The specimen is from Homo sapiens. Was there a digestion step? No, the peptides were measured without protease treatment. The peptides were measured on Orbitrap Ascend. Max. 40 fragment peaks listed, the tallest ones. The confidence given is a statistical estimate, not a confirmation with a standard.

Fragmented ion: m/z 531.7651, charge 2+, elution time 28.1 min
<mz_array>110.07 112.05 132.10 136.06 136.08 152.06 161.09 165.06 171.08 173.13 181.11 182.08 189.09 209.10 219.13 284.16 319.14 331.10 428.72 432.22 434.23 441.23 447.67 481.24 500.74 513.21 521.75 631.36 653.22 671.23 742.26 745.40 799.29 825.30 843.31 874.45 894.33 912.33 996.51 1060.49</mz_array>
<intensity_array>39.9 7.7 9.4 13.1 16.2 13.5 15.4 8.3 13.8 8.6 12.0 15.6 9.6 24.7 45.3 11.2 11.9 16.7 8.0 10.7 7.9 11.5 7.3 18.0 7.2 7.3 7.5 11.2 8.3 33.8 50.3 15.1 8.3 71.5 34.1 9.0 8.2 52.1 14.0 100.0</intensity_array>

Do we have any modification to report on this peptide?
No reportable modification.

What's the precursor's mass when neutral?
1061.516 Da, found by subtracting 1.00728 from the m/z and multiplying the difference by 2.

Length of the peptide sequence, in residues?
It contains 9 residues.

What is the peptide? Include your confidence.
TSENAKLHY
Certainty: very strong, 99%
Competing matches: n/a

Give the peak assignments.
110.07 = imm(H), 481.24 = y8^2, 136.08 = imm(Y), 182.08 = y1, 161.09 = a2, 745.40 = y6, 171.08 = b2-H2O, 319.14 = y2, 441.23 = b8^2, 631.36 = y5, 432.22 = y3, 189.09 = b2, 874.45 = y7, 428.72 = y7-H2O^2

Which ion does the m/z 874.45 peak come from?
Assignment for m/z 874.45: y7, i.e. the last 7 residues (ENAKLHY), charge 1+.